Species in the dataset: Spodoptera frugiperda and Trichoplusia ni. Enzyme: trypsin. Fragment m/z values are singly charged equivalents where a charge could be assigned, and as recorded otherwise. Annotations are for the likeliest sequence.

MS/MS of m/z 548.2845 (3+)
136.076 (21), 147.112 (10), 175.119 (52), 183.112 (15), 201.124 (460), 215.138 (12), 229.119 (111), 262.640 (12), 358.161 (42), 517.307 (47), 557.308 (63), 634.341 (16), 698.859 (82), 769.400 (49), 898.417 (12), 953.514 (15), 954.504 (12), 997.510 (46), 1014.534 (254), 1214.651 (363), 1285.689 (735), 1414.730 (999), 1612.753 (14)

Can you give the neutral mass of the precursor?
1641.832 Da = 3 × (m/z − 1.00728).

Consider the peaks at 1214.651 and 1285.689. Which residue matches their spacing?
The step is 71.038; alanine (A) has residue mass 71.037 and matches it.

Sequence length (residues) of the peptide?
15 residues in total.

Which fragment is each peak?
y(1) 175.119 | y(5) 517.307 | y(9) 1014.534 | y(10)++ 557.308 | y(11) 1214.651 | y(12) 1285.689 | y(13) 1414.730 | b(2) 229.119 | b(3) 358.161 | y(9)-NH3 997.510 | y(12)-H2O++ 634.341 | y(13)-H2O++ 698.859 | a(2) 201.124

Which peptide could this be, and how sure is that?
DLEATVPREDAASIR
Chance of being right: 99%

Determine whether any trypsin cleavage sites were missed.
1 altogether: after R8.

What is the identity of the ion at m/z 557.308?
The peak at m/z 557.308 is the ion y(10)++, which here means the last 10 residues (VPREDAASIR), charge 2+.